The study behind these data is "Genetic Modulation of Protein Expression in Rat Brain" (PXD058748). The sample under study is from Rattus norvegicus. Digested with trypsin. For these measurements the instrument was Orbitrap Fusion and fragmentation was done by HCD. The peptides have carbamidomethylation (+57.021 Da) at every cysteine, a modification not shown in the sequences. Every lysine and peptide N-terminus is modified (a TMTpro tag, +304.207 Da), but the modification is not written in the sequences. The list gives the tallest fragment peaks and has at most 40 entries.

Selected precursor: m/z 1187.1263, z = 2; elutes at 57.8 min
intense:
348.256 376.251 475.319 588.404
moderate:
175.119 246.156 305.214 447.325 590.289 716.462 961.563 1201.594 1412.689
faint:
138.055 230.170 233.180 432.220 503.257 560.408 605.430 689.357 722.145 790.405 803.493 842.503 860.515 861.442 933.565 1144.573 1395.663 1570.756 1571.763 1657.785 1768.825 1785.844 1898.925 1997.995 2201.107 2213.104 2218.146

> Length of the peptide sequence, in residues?
A total of 21 residues.

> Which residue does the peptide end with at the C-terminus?
Residue: arginine (R).

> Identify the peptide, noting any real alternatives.
AVLQSGTPNGPWATVSAGEAR, 99%

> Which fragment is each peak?
175.119 [y1] | 246.156 [y2] | 432.220 [y4] | 503.257 [y5] | 590.289 [y6] | 689.357 [y7] | 790.405 [y8] | 861.442 [y9] | 1144.573 [y11] | 1201.594 [y12] | 1412.689 [y14] | 1570.756 [y16] | 1657.785 [y17] | 1785.844 [y18] | 1898.925 [y19] | 1997.995 [y20] | 376.251 [b1] | 475.319 [b2] | 588.404 [b3] | 716.462 [b4] | 803.493 [b5] | 860.515 [b6] | 961.563 [b7] | 1395.663 [y14-NH3] | 1768.825 [y18-NH3] | 842.503 [b6-H2O] | 348.256 [a1] | 447.325 [a2] | 560.408 [a3] | 933.565 [a7] | 305.214 [cleaved tag] | 1571.763 [y16 iso1]

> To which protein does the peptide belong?
Acetylcholinesterase (Ache, P37136), residues 256 to 276.

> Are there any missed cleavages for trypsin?
No, none.